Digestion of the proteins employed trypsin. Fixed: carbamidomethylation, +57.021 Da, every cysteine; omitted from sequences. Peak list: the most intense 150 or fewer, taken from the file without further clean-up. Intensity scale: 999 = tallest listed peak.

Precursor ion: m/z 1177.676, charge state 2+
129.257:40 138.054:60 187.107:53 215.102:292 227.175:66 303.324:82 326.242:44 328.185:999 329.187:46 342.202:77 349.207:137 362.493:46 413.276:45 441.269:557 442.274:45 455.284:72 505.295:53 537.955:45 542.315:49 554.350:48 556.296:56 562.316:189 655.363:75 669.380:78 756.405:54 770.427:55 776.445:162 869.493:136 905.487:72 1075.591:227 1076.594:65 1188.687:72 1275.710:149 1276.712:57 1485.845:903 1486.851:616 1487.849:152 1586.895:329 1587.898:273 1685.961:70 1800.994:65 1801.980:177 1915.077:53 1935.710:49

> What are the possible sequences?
{"DVLLLDVTPLSLGIETLGGVTTK": 0.99}

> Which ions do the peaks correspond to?
b3+ 328.185; y15+ 1485.845; y15+ 13C 1486.851; b4+ 441.269; y16+ 1586.895; b2+ 215.102; y16+ 13C 1587.898; y11+ 1075.591; y6+ 562.316; y8+ 776.445; y15+ 13C2 1487.849; y13+ 1275.710; y3+ 349.207; b8+ 869.493; b6+ 669.380; int. LLD 342.202; int. LLLD 455.284; y12+ 1188.687; y9+ 905.487; y17+ 1685.961; int. LL 227.175; y11+ 13C 1076.594; y18+ 1800.994; y13+ 13C 1276.712; y5+ 505.295; a2+ 187.107; b5+ 554.350; b3+ 13C 329.187; b4+ 13C 442.274; a4+ 413.276; int. VLL 326.242